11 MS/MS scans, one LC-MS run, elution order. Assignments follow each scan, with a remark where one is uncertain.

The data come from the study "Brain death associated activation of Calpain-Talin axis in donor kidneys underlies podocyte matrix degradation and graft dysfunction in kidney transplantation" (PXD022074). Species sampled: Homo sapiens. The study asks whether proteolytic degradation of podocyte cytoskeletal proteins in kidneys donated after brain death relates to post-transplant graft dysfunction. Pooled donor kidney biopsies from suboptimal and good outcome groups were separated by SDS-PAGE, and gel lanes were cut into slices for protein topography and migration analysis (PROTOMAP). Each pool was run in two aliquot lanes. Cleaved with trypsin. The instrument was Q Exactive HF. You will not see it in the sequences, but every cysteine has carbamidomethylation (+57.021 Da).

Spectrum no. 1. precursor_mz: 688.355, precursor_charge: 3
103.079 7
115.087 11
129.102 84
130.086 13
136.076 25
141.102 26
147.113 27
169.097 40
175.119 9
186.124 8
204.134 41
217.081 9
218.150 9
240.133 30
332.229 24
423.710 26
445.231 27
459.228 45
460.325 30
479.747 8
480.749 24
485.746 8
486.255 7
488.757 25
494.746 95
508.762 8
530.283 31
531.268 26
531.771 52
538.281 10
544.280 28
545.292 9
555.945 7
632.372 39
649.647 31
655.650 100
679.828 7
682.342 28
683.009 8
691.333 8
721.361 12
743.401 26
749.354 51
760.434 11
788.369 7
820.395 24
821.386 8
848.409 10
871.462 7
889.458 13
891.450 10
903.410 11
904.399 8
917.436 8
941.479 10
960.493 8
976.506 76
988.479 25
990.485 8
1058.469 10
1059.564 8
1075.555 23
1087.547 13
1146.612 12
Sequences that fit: unassigned

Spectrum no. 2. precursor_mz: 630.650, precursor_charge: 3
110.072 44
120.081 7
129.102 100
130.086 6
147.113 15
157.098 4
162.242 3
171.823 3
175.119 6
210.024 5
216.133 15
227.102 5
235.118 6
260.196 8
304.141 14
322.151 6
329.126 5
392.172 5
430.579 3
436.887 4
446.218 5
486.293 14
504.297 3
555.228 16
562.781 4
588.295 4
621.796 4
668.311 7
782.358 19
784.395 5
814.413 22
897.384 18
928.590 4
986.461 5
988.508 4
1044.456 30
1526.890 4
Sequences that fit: {"SPHPDAGKLGDPACPEIK selected as M+1": "90%"}
Annotation:
m/z 110.072: Imm-H
m/z 129.102: y1-H2O
m/z 130.086: y1-NH3
m/z 147.113: y1
m/z 157.098: a2
m/z 260.196: y2
m/z 304.141: b3-H2O
m/z 322.151: b3
m/z 329.126: internal PAC
m/z 486.293: y4
m/z 668.311: internal PACPEI
m/z 784.395: y15(2+)
m/z 814.413: y7
m/z 986.461: y9

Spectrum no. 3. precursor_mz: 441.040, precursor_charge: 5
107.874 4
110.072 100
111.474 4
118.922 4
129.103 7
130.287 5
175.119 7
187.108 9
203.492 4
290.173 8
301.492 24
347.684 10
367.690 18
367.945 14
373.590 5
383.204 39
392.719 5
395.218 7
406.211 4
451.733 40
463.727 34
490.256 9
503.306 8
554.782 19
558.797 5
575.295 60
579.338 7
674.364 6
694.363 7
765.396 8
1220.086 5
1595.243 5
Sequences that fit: none found

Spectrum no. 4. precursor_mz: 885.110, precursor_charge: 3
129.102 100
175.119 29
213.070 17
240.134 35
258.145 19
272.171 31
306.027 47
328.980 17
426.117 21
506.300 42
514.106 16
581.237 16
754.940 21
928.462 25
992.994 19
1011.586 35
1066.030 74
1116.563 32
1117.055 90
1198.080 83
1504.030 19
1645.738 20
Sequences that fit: {"EKYTFEEIQQETDIPERELVR selected as M+1": "75%", "EKYTFEEIQQ[+0.9840]ETDIPERELVR": "5%", "EKYTFEEIQ[+0.9840]QETDIPERELVR": "5%"}
The 1 Da shift has two readings: isotope or deamidation.
Annotation under the best match:
m/z 175.119: y1
m/z 240.134: b2-H2O
m/z 258.145: b2
m/z 506.300: y8(2+)
m/z 1011.586: y8
m/z 1066.030: y17(2+)
m/z 1116.563: y18(2+)
m/z 1198.080: y19(2+)

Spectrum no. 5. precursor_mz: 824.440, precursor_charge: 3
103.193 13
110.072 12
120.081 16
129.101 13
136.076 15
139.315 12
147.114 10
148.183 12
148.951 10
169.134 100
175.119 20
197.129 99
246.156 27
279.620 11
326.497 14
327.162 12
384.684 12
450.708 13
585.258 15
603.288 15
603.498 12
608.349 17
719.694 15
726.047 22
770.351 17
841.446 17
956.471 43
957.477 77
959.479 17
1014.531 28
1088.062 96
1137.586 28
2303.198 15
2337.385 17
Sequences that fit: {"VPVFGTSTHTLDISQLGDLGTRR selected as M+1": "90%"}
Annotation:
m/z 110.072: Imm-H
m/z 120.081: Imm-F
m/z 169.134: a2
m/z 175.119: y1
m/z 197.129: b2
m/z 608.349: y11(2+)
m/z 841.446: y15(2+)
m/z 1014.531: y19(2+)
m/z 1088.062: y20(2+)
m/z 1137.586: y21(2+)

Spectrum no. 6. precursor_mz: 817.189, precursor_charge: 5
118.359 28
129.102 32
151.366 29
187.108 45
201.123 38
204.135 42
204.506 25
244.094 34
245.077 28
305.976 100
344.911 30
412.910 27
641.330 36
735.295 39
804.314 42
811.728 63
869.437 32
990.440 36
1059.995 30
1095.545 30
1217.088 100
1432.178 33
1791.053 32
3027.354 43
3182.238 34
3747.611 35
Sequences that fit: {"VSN[+0.9840]GAGTM[+15.9949]SVSLVADENPFAQGALKSEDCFILDHGKDGK": "50%", "VSNGAGTM[+15.9949]SVSLVADEN[+0.9840]PFAQGALKSEDCFILDHGKDGK": "5%"}
These differ only in where the modification sits.
Annotation under the best match:
m/z 129.102: y1-H2O
m/z 187.108: b2
m/z 204.135: y2
m/z 641.330: y6
m/z 735.295: b8
m/z 804.314: b9-H2O
m/z 811.728: y22(3+)
m/z 869.437: y8
m/z 1217.088: y22(2+)

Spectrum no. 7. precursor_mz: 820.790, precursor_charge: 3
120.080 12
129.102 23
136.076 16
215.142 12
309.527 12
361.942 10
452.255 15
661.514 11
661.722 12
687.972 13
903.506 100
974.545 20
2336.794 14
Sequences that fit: {"KKQNSFVAEAMLLM[+15.9949]ATILHLGK selected as M+1": "20%", "KKQNSFVAEAM[+15.9949]LLMATILHLGK selected as M+1": "20%", "VKLM[+15.9949]QADLGGTEILAPLQNIYR selected as M+1": "15%"}
Annotation under the best match:
m/z 120.080: Imm-F
m/z 129.102: b2(2+)
m/z 452.255: b8(2+)
m/z 903.506: b8

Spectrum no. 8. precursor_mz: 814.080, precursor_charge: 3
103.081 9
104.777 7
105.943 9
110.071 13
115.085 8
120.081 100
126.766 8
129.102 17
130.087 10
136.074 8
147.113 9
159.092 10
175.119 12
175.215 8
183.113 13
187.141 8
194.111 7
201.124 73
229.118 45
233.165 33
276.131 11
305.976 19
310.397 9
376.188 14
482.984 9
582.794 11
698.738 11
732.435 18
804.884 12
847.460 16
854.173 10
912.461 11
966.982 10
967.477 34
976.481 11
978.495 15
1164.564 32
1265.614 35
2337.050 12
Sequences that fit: {"EVFIQTLDDLTWMDAETKKR selected as M+1": "80%", "EVFIQ[+0.9840]TLDDLTWMDAETKKR": "10%"}
The 1 Da shift has two readings: isotope or deamidation.
Annotation under the best match:
m/z 120.081: Imm-F
m/z 159.092: Imm-W
m/z 175.119: y1
m/z 201.124: a2
m/z 229.118: b2
m/z 376.188: b3
m/z 582.794: y9(2+)
m/z 732.435: y6
m/z 804.884: y13(2+)
m/z 847.460: y7
m/z 966.982: y16-H2O(2+)
m/z 967.477: y16-NH3(2+)
m/z 978.495: y8
m/z 1164.564: y9
m/z 1265.614: y10

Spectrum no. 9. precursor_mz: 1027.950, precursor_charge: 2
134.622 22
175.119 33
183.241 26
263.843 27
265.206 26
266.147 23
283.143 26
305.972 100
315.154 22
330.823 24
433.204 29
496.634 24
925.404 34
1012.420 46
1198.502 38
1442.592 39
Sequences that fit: {"LSTFYEDWSFVMDEER selected as M+1": "90%"}
Annotation:
m/z 175.119: y1
m/z 433.204: y3
m/z 925.404: y7
m/z 1012.420: y8
m/z 1198.502: y9
m/z 1442.592: y11

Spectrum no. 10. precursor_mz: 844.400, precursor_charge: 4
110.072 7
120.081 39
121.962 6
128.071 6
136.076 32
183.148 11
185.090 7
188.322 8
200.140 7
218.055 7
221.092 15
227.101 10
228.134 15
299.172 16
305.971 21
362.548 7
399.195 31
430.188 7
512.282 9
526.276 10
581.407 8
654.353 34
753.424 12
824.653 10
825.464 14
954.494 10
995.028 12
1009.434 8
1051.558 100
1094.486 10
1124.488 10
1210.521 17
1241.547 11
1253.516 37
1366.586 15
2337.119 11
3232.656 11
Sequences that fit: {"YGVEDFREVDPIFGTM[+15.9949]EDFENLVAAIHDK selected as M+2": "45%", "YGVEDFREVDPIFGTM[+15.9949]EDFEN[+0.9840]LVAAIHDK selected as M+1": "5%", "YGVEDFREVDP[+15.9949]IFGTMEDFENLVAAIHDK selected as M+2": "5%"}
Annotation under the best match:
m/z 110.072: Imm-H
m/z 120.081: Imm-F
m/z 136.076: Imm-Y
m/z 221.092: b2
m/z 399.195: y3
m/z 512.282: y4
m/z 654.353: y6
m/z 753.424: y7
m/z 1210.521: b10

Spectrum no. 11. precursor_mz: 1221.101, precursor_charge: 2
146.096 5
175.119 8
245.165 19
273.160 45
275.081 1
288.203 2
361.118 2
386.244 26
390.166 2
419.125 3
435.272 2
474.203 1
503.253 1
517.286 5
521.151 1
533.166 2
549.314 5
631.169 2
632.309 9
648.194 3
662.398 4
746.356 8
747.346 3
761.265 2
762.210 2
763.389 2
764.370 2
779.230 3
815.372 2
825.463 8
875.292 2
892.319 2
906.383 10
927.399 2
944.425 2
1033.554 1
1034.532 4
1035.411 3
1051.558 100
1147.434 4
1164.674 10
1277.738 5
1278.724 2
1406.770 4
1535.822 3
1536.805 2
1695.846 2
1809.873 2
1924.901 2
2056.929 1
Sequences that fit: {"[+26.0157]-VFIMDNCEELIPEYLNFIR": "90%"}
Annotation:
m/z 175.119: y1
m/z 245.165: a2
m/z 273.160: b2
m/z 275.081: internal NC
m/z 288.203: y2
m/z 361.118: internal MDN
m/z 386.244: b3
m/z 390.166: internal PEY
m/z 419.125: internal CEE
m/z 435.272: y3
m/z 474.203: internal IMDN
m/z 503.253: internal IPEY
m/z 517.286: b4
m/z 521.151: internal MDNC
m/z 533.166: internal NCEE
m/z 549.314: y4
m/z 632.309: b5
m/z 662.398: y5
m/z 746.356: b6
m/z 825.463: y6
m/z 906.383: b7
m/z 1033.554: y8-H2O
m/z 1034.532: y8-NH3
m/z 1051.558: y8
m/z 1147.434: b9-NH3
m/z 1277.738: y10
m/z 1406.770: y11
m/z 1535.822: y12
m/z 1695.846: y13
m/z 1809.873: y14
m/z 1924.901: y15